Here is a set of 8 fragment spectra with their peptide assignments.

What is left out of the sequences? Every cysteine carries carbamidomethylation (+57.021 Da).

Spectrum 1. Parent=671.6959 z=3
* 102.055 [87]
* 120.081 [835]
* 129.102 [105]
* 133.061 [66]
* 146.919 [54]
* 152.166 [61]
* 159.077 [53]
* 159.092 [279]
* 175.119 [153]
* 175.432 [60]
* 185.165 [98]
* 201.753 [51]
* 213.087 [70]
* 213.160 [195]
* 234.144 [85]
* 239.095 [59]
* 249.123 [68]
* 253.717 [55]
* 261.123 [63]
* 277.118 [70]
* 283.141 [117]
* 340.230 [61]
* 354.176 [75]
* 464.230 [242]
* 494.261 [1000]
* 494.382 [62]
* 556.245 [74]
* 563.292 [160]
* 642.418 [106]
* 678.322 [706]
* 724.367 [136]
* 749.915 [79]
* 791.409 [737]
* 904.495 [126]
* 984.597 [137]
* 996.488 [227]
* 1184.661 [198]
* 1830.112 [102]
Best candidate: IVVPNAASDELLLDVMSAR
Confidence: 0.90
Molecular formula: C87H149N23O29S
Theoretical neutral mass: 2012.0612 Da
Precursor error: +2.3 ppm
Bond coverage: 8 of 18
From protein: phosphatidylinositol-3,5-bisphosphate 3-phosphatase (TB927.1.3300, Q4GYP3)
Residues: 282-300
Residues the ladder does not order: I1-V2, V3-E10, M16-A18
Interpreted peaks:
mz,ion
102.055,immonium E
175.119,y_1
185.165,a_2
213.160,b_2
283.141,int PNA
354.176,int PNAA
464.230,y_4
563.292,y_5
678.322,y_6
791.409,y_7
904.495,y_8
996.488,b_10

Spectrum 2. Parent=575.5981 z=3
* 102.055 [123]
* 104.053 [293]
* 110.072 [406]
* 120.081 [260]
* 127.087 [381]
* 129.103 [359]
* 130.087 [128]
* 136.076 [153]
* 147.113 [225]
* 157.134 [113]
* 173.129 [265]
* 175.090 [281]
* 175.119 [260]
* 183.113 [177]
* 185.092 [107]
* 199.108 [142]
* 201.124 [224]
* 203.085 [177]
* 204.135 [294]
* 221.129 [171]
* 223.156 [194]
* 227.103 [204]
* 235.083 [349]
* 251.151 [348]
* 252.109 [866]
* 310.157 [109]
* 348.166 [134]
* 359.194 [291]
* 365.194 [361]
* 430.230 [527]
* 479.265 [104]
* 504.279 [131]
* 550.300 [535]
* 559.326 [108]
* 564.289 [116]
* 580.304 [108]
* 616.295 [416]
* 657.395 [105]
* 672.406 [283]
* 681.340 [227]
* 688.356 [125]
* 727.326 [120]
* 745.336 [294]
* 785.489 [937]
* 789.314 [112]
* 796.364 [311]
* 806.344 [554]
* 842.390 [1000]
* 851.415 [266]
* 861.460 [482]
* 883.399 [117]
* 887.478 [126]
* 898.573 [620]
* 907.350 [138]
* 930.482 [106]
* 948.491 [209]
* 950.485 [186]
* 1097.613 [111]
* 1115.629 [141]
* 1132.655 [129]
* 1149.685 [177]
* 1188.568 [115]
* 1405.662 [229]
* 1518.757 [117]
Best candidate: HLLDAMDSPEGEPEGK
Confidence: 0.99
Molecular formula: C72H113N19O28S
Theoretical neutral mass: 1723.7723 Da
Precursor error: +0.1 ppm
Bond coverage: 11 of 15
From protein: Paraflagellar rod component (Tb08.30K1.530, Q57TU7)
Residues: 266-281
Residues the ladder does not order: H1-L2, L3-D4, G11-E12, P13-E14
Interpreted peaks:
mz,ion
102.055,immonium E
104.053,immonium M
110.072,immonium H
129.103,y_1-H2O
130.087,y_1-NH3
147.113,y_1
204.135,y_2
223.156,a_2
251.151,b_2
430.230,y_4
479.265,b_4
550.300,b_5
616.295,y_6
681.340,b_6
727.326,y_7-H2O
745.336,y_7
796.364,b_7
842.390,y_8
883.399,b_8

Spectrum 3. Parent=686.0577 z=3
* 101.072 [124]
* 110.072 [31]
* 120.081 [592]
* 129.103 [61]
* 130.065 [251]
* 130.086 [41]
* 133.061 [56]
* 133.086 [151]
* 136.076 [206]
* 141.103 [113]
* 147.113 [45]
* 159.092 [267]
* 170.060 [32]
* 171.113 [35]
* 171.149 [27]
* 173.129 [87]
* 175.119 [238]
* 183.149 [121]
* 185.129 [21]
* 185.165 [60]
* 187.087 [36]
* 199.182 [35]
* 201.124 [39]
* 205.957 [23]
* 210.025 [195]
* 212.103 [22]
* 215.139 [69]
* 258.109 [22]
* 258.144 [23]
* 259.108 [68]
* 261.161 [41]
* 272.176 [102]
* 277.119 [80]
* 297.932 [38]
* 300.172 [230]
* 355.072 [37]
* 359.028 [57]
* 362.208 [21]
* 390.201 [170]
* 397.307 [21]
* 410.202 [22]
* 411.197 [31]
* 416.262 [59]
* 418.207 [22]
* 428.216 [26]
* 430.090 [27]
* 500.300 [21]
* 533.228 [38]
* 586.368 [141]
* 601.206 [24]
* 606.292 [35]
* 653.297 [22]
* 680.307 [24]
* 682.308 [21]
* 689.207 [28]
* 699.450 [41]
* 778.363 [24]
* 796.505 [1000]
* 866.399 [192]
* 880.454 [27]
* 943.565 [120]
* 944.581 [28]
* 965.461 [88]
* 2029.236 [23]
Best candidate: LWLSSVPTTQFPIGILQR
Confidence: 0.90
Molecular formula: C97H154N24O25
Theoretical neutral mass: 2055.1517 Da
Precursor error: -0.2 ppm
Bond coverage: 7 of 17
From protein: Dynein heavy chain, putative (Tb08.28L1.260, Q57YY8)
Residues: 4153-4170
Residues the ladder does not order: L1-W2, L3-Q10, G14-I15, L16-Q17
Interpreted peaks:
mz,ion
101.072,immonium Q
120.081,immonium F
159.092,immonium W
171.113,int IG
173.129,int LS-CO
175.119,y_1
201.124,int LS
272.176,a_2
300.172,b_2
416.262,y_3
428.216,int PTTQ
586.368,y_5
699.450,y_6
796.505,y_7
943.565,y_8

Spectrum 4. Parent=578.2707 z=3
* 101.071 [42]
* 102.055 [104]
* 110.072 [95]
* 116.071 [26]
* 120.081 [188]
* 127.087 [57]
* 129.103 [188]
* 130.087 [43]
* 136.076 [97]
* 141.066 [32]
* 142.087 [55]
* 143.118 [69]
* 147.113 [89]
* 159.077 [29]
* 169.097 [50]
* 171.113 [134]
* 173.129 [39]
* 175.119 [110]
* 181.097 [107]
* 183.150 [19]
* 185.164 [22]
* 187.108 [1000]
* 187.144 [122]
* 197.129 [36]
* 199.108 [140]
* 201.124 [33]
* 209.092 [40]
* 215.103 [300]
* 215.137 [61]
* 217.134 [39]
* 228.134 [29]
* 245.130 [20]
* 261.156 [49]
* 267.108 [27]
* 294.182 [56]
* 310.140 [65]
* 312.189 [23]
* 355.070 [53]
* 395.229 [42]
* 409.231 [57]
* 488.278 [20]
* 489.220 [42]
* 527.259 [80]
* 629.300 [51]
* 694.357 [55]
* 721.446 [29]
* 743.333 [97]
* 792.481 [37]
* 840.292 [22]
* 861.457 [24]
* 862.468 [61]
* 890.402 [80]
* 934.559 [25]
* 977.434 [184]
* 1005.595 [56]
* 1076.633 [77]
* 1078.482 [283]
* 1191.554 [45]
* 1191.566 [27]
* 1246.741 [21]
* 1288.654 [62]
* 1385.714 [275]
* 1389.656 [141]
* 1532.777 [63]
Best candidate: DVEPTLTSFSEHENK
Confidence: 0.99
Molecular formula: C74H113N19O29
Theoretical neutral mass: 1731.7952 Da
Precursor error: -2.8 ppm
Bond coverage: 10 of 14
From protein: Expression site-associated gene 11 (ESAG11) protein, putative (TB927.1.4900, Q4GY90)
Residues: 301-315
Residues the ladder does not order: D1-V2, P4-T5, S10-E11, H12-E13
Interpreted peaks:
mz,ion
102.055,immonium E
110.072,immonium H
120.081,immonium F
129.103,y_1-H2O
130.087,y_1-NH3
147.113,y_1
171.113,int PT-CO
181.097,int PT-H2O
187.108,a_2
199.108,int PT
215.103,b_2
261.156,y_2
267.108,int EH
489.220,y_8^2+
527.259,y_4
743.333,y_6
890.402,y_7
977.434,y_8
1078.482,y_9
1191.566,y_10
1389.656,y_12

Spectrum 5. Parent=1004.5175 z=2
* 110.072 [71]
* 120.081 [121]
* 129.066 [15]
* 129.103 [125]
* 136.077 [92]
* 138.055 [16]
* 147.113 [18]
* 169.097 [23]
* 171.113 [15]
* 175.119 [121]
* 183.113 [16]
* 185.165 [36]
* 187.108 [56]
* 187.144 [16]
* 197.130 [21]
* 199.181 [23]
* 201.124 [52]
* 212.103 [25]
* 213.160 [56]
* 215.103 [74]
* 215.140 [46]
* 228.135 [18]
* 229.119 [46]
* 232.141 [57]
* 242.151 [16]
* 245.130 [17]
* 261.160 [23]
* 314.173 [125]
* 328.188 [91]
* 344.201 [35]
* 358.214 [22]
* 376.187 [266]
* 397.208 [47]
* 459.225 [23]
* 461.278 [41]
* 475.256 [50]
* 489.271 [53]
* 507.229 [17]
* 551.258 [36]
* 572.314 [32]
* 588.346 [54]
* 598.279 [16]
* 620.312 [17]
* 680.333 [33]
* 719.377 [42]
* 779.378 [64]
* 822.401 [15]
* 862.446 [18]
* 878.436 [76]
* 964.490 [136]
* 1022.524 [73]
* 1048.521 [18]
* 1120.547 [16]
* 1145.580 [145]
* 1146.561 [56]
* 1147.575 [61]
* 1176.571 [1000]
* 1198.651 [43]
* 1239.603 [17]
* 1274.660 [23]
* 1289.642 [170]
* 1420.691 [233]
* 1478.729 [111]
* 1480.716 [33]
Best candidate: LFDLVMLPDSSSVACVVR
Confidence: 0.90
Molecular formula: C88H146N22O27S2
Theoretical neutral mass: 2007.0169 Da
Precursor error: +1.8 ppm
Bond coverage: 8 of 17
From protein: Transcription initiation protein, putative (30M24.65, Q586U1)
Residues: 546-563
Residues the ladder does not order: L1-F2, P8-D9, S10-V17
Interpreted peaks:
mz,ion
120.081,immonium F
169.097,int SV-H2O
171.113,int VA
175.119,y_1
185.165,int LV-CO
187.108,int SV
201.124,int DL-CO
213.160,int LV
229.119,int DL
261.160,b_2
328.188,int DLV
344.201,int LVM
376.187,b_3
459.225,int DLVM
461.278,a_4
475.256,int FDLV
489.271,b_4
588.346,b_5
719.377,b_6
964.490,y_9
1176.571,y_11
1420.691,y_13

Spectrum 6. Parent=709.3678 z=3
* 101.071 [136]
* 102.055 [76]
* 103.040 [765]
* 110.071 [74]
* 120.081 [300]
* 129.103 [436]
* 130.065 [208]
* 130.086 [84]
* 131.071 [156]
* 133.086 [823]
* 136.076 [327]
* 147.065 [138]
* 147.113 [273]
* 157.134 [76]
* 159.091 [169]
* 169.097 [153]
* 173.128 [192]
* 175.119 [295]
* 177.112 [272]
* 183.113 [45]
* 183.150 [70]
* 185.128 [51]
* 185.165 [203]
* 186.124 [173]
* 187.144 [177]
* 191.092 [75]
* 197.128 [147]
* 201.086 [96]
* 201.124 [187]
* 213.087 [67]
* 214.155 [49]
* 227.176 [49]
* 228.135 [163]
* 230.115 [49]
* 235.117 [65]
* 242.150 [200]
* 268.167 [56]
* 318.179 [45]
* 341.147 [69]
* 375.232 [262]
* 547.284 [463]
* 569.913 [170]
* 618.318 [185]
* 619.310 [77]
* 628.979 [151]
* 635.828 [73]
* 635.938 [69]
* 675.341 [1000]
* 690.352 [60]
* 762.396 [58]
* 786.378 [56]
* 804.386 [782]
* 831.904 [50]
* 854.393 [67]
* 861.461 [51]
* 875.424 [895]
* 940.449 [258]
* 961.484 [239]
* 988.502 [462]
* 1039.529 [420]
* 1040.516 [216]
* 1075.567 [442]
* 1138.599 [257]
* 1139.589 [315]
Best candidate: GKPDWTSPAVVIAEGAGDISR
Confidence: 0.99
Molecular formula: C93H148N26O31
Theoretical neutral mass: 2125.0804 Da
Precursor error: +0.6 ppm
Bond coverage: 11 of 20
From protein: PBP1-interacting protein LSM12 (LSM12, Q38E83)
Residues: 157-177
Residues the ladder does not order: G1-K2, P3-A9, G17-D18, I19-S20
Interpreted peaks:
mz,ion
102.055,immonium E
133.086,b_3-H2O^2+
157.134,int IA-CO
159.091,immonium W
169.097,b_2-NH3
173.128,int IS-CO
175.119,y_1
183.113,int IS-H2O
185.128,int IA
186.124,b_2
191.092,b_4-NH3^2+
201.086,int AE
201.124,int IS
213.087,int PD
268.167,int PAV
375.232,y_3
547.284,y_5
618.318,y_6
675.341,y_7
786.378,y_8-H2O
804.386,y_8
875.424,y_9
940.449,b_9
988.502,y_10
1039.529,b_10
1138.599,b_11

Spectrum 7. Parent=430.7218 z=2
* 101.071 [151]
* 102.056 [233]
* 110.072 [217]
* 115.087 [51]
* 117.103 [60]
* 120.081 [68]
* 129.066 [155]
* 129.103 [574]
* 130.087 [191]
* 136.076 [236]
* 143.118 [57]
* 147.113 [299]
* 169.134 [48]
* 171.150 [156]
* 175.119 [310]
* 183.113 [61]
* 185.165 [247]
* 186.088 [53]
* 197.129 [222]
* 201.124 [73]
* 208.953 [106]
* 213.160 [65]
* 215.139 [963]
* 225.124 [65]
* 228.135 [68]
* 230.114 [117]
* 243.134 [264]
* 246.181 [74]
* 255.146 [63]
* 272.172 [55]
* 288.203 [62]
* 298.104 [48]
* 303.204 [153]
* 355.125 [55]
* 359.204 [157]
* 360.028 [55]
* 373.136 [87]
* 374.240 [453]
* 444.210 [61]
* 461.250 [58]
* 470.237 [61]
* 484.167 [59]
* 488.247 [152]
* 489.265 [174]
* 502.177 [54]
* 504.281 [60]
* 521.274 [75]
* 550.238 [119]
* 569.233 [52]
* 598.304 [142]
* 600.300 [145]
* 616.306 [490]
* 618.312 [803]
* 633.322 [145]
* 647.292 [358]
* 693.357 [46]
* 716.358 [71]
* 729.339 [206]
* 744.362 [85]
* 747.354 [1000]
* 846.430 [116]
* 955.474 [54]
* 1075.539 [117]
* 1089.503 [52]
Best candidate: LEEDAGVK
Confidence: 0.99
Molecular formula: C36H61N9O15
Theoretical neutral mass: 859.4287 Da
Precursor error: +0.4 ppm
Bond coverage: 7 of 7
From protein: Amidinotransferase (Tb04.2L9.440, Q581V1)
Residues: 52-59
Residues the ladder does not order: none
Interpreted peaks:
mz,ion
101.071,int AG-CO
102.056,immonium E
129.066,int AG
129.103,y_1-H2O
130.087,y_1-NH3
147.113,y_1
215.139,a_2
225.124,b_2-H2O
228.135,int AGV
243.134,b_2
246.181,y_2
303.204,y_3
373.136,int EDAG
374.240,y_4
489.265,y_5
600.300,y_6-H2O
618.312,y_6
729.339,y_7-H2O
747.354,y_7

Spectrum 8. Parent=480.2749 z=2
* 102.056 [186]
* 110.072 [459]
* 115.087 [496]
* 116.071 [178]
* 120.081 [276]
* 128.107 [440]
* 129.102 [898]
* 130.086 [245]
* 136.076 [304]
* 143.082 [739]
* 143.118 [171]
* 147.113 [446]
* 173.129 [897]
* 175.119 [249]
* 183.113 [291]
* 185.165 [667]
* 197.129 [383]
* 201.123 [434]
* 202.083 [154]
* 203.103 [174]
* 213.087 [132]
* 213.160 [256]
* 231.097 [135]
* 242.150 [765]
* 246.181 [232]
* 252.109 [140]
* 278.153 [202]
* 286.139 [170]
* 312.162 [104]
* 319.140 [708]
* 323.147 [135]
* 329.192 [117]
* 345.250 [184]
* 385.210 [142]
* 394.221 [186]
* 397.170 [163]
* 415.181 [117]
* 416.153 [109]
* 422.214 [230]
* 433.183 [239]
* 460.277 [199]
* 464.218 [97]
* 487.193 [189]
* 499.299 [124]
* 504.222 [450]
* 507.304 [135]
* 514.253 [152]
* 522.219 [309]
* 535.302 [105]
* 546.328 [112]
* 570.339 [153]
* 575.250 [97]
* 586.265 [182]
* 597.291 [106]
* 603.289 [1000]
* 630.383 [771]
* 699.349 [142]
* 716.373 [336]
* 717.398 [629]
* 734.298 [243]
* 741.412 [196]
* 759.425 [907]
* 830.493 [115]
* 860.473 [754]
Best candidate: VTEGIDVVK
Confidence: 0.99
Molecular formula: C42H74N10O15
Theoretical neutral mass: 958.5335 Da
Precursor error: +1.8 ppm
Bond coverage: 7 of 8
From protein: peptidylprolyl isomerase (Tb08.26N11.470, Q581Y2)
Residues: 201-209
Residues the ladder does not order: G4-I5
Interpreted peaks:
mz,ion
102.056,immonium E
129.102,y_1-H2O
130.086,y_1-NH3
147.113,y_1
173.129,a_2
183.113,b_2-H2O
201.123,b_2
246.181,y_2
286.139,int GID
345.250,y_3
385.210,int GIDV
415.181,int EGID
460.277,y_4
597.291,b_6-H2O
630.383,y_6
741.412,y_7-H2O
759.425,y_7
860.473,y_8

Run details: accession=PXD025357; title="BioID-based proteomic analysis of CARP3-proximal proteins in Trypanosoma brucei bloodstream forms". This sample is of Trypanosoma brucei origin. The digestion used trypsin. Instrument of acquisition: Q Exactive. Fragment m/z values are singly charged equivalents where a charge could be assigned, and as recorded otherwise.